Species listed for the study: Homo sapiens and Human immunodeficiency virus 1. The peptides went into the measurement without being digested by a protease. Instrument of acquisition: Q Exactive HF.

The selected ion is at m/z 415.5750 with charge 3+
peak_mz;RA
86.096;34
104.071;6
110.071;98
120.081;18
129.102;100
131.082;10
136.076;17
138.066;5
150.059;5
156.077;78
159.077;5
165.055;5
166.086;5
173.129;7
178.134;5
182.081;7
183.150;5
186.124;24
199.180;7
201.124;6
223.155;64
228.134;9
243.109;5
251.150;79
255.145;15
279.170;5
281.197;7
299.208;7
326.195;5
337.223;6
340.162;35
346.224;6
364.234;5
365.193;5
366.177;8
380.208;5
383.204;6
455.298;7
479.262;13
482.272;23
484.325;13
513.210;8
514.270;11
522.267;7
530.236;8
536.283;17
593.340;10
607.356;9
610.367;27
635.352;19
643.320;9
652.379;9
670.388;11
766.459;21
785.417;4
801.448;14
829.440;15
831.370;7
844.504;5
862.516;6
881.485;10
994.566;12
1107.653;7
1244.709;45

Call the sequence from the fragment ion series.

The uncharged mass of the precursor at m/z 415.5750 (3+) is 1243.703 Da.

y ladder as read from the C-terminus, with water plus a proton (19.018) as the base:
y1 156.077: +137.059 = H
y2 255.145: +99.068 = V
y3 383.204: +128.059 = Q
y4 482.272: +99.068 = V
y5 610.367: +128.095 = K
y(n) 766.459: +156.092 = maybe R, or G + V; order not shown
y(n) 881.485: +115.026 = D
y(n) 994.566: +113.081 = L/I
y(n) 1107.653: +113.087 = L/I
MH+ exceeds the last y ion by 137.06, corresponding to H

b ions read from the N-terminal end; the starting point is a proton (1.007):
b2 251.150: +250.143 = maybe H + L/I; order not shown
b3 364.234: +113.084 = L/I
b4 479.262: +115.028 = D
b5 536.283: +57.021 = G
b6 635.352: +99.069 = V
b8 862.516: +227.164 = maybe K + V; order not shown
From the final b ion to the full peptide (MH+, water subtracted): 364.18 = an unassigned stretch

The spectrum matches HIIDGVKVQVH, whose calculated mass is 1243.704 Da. The masses do not tell L from I, so that choice is not read from the ladders.

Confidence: very strong, 99%
Fragment assignments:
86.096,imm(L/I)
110.071,imm(H)
138.066,y1-H2O
156.077,y1
223.155,a2
228.134,int VQ
251.150,b2
255.145,y2
346.224,b3-H2O
364.234,b3
365.193,y3-H2O
366.177,y3-NH3
383.204,y3
455.298,int VKVQ
479.262,b4
482.272,y4
536.283,b5
593.340,y5-NH3
607.356,a6
610.367,y5
635.352,b6
766.459,y7
844.504,b8-H2O
862.516,b8
881.485,y8
994.566,y9
1107.653,y10
1244.709,p